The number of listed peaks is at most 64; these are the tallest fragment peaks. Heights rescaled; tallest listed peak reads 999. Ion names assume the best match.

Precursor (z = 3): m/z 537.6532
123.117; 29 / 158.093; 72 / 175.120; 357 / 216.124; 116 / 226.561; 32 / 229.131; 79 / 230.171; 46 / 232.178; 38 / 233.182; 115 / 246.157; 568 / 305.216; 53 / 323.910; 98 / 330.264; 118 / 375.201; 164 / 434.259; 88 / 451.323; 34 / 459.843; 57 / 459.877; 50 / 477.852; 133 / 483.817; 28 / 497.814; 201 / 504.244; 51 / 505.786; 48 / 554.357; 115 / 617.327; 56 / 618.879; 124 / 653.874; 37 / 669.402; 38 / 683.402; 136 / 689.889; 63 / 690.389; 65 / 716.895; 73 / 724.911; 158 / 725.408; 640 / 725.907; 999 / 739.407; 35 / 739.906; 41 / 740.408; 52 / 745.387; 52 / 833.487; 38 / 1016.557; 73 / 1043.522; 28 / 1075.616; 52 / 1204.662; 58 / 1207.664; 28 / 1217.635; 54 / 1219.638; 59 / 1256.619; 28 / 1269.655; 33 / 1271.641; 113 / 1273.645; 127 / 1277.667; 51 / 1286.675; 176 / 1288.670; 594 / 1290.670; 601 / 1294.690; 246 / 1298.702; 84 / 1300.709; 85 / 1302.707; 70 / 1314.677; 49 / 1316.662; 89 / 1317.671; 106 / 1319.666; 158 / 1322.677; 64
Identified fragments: y1-NH3 at 158.093; y1 at 175.120; y2-NH3 at 229.131; y2 at 246.157; intact tag at 305.216; y3 at 375.201; b1 at 434.259; b3++ at 497.814; y4 at 504.244; b4++ at 554.357; y5 at 617.327; b5++ at 618.879; b6++ at 683.402; y6 at 745.387
Shortlist:
1. (+304.21)-EK(+304.21)QLEEAR (confident)
Elemental formula: C57[13C]14H121N15[15N]4O22; Mass error: +5.8 ppm; Explained intensity: 25%; Backbone bonds with an ion: 7 of 7; Observed mass: 1609.938 Da

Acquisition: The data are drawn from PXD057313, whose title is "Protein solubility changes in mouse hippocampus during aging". Sample source (organism): Mus musculus. Conditions of this sample: run type: fraction series; material: hippocampus; fraction: 34. enzyme=trypsin. For these measurements the instrument was Orbitrap Exploris 480 and fragmentation was done by HCD.